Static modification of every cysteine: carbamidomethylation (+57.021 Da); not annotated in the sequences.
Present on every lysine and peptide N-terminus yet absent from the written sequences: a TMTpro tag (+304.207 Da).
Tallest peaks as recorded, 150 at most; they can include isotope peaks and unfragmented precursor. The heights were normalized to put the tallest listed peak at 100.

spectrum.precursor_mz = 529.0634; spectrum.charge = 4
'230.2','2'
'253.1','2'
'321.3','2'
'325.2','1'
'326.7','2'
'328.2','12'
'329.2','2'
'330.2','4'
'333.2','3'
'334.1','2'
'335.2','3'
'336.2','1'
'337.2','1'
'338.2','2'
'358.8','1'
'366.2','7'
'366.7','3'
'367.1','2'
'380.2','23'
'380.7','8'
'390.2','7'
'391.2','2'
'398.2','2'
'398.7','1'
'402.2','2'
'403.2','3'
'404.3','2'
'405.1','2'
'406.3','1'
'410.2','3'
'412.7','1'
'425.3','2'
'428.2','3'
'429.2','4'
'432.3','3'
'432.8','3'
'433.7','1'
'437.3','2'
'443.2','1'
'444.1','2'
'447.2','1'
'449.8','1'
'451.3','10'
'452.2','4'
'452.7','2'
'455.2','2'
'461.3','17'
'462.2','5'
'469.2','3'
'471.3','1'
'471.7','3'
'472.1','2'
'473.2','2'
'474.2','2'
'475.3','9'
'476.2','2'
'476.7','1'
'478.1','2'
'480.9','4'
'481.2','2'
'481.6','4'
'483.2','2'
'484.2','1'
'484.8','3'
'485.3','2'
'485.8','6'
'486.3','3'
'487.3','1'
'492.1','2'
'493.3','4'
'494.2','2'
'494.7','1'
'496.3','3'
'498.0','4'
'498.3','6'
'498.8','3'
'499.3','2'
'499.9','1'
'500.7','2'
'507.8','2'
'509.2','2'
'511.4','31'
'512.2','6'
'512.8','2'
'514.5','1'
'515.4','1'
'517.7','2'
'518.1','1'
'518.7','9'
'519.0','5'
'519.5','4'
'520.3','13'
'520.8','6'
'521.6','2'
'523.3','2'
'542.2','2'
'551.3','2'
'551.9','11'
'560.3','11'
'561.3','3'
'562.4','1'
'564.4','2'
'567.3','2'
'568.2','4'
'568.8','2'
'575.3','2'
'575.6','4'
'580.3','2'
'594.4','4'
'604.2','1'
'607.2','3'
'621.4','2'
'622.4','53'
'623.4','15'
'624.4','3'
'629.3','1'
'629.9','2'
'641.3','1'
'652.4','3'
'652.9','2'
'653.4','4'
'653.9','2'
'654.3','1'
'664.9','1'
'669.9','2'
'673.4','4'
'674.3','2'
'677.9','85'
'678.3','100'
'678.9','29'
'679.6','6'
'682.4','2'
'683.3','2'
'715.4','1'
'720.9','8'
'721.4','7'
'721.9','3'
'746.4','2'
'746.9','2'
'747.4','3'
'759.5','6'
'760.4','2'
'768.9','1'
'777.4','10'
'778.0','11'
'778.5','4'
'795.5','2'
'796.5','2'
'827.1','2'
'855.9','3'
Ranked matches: {"VAFHPARPFLLVASQR": 0.99}
Precursor mass error: -1.7 ppm
Bond coverage: 7 of 15
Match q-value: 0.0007
Protein: Ribosome biogenesis protein BOP1 (BOP1, Q14137)
Peak labels: [(390.2, "y3"), (461.3, "y4"), (560.3, "y5"), (673.4, "y6"), (678.3, "y12++"), (475.3, "b2"), (622.4, "b3"), (759.5, "b4"), (380.2, "b4++"), (720.9, "b10++"), (778.0, "b11++"), (518.7, "b11+++"), (551.9, "b12+++"), (391.2, "y3 isotope"), (462.2, "y4 isotope"), (476.2, "b2 isotope"), (561.3, "y5 isotope"), (623.4, "b3 isotope"), (674.3, "y6 isotope"), (760.4, "b4 isotope")]

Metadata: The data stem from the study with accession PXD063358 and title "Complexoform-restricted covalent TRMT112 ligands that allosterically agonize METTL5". The biological source of the sample is Homo sapiens. Chemical proteomic (activity-based protein profiling) study of bicyclopyrrolidine acrylamide stereoprobes to find proteins they engage stereoselectively in human cancer cells, leading to a TRMT112 ligand that acts only in the METTL5 complex. These runs are fractions of one TMT multiplex from protein-directed ABPP in Ramos cells pretreated with non-alkyne competitors or DMSO and then with stereomatched alkyne probes. Conditions of this sample: strain: Ramos; material: cells; extract: streptavidin enrichment of probe-labelled proteins (protein-directed ABPP); method: TMT multiplex, MS3, Orbitrap; multiplexed conditions: DMSO or competitors FWG-1A, FWG-1B, FWG-2A, FWG-2B (50 µM, 3 h) followed by alkyne probes FWG-3A, FWG-3B, FWG-4A, FWG-4B (10 µM, 1 h); fraction: 06. The peptides come from proteins digested with trypsin. Fragmentation method: CID. MS2 resolution: low (0.5 m/z tolerance).